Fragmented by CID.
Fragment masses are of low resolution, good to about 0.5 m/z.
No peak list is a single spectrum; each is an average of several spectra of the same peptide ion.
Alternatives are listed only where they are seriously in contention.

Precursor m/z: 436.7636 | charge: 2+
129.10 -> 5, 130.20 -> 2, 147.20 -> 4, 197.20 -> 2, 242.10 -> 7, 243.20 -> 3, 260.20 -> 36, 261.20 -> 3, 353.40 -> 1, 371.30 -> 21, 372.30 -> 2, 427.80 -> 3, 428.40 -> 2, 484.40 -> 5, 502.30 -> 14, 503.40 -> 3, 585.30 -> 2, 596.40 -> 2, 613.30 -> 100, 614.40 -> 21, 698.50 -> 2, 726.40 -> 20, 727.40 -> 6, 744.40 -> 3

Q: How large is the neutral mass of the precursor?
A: 871.513 Da, which is the difference m/z − 1.00728 multiplied by 2.

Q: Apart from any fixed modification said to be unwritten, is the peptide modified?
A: None.

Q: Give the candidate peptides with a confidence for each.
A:
#1 RVDIELK 0.98

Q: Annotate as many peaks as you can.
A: 147.20: y1 | 260.20: y2 | 502.30: y4 | 371.30: b3 | 613.30: b5 | 726.40: b6 | 242.10: y2-H2O | 596.40: b5-NH3 | 585.30: a5 | 427.80: precursor-H2O^2 | 503.40: y4 isotope | 614.40: b5 isotope | 727.40: b6 isotope

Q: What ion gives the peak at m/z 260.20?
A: That peak, m/z 260.20, is y2: the last 2 residues (LK), charge 1+.

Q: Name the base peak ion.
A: Peak at m/z 613.30, assigned b5: the first 5 residues (RVDIE), charge 1+.

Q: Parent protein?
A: Large ribosomal subunit protein uL6B (rpl902, O74905), residues 41 to 47.

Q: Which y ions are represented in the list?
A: y1, y2 and y4.